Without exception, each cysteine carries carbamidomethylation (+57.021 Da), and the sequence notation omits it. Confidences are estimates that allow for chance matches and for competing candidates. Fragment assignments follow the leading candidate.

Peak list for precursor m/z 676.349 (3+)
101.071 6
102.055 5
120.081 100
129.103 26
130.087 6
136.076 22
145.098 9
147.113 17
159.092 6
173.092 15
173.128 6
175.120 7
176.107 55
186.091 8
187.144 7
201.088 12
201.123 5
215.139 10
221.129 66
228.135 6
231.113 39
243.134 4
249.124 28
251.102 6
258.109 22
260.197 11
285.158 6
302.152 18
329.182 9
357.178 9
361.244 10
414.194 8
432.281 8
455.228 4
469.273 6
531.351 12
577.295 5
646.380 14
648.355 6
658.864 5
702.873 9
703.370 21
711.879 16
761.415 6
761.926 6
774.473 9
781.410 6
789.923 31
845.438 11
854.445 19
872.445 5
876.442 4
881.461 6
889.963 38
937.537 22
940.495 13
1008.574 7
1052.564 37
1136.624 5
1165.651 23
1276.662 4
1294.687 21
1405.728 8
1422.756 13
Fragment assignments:
y1: 147.113
y2: 260.197
y3: 361.244
y4: 432.281
y5: 531.351
y6: 646.380
y7: 774.473
y8: 937.537
y8^2+: 469.273
y9: 1052.564
y10: 1165.651
y11: 1294.687
y12: 1422.756
y12^2+: 711.879
y13^2+: 761.415
y14^2+: 789.923
y15^2+: 854.445
y16^2+: 889.963
y17^2+: 940.495
b2: 249.124
y1-H2O: 129.103
y1-NH3: 130.087
y12-NH3: 1405.728
y12-H2O^2+: 702.873
y12-NH3^2+: 703.370
y14-NH3^2+: 781.410
y15-H2O^2+: 845.438
b2-H2O: 231.113
b3-H2O: 302.152
a2: 221.129
internal TA-CO: 145.098
internal TA: 173.092
internal TL-CO: 187.144
internal AE: 201.088
internal TL: 215.139
internal VQ: 228.135
internal EI: 243.134
internal QE: 258.109
internal GVQ: 285.158
internal VQE: 357.178
immonium Q: 101.071
immonium E: 102.055
immonium F: 120.081
immonium Y: 136.076
Candidate: FTAEGVQEIDYKDVATLK
Probability: 0.99
Formula: C91H143N21O31; Calculated monoisotopic mass: 2026.0259 Da; Matched intensity: 83%; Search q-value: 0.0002; Organism: Vibrio cholerae; Order not fixed by the main ion series: none

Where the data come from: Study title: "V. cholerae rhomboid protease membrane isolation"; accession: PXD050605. The sample material stems from Vibrio cholerae O1 biovar El Tor str. N16961. Experimental condition: strain: N16961; material: membrane fraction; fraction: gel band 10. The protease here was trypsin. Run on Orbitrap Fusion Lumos.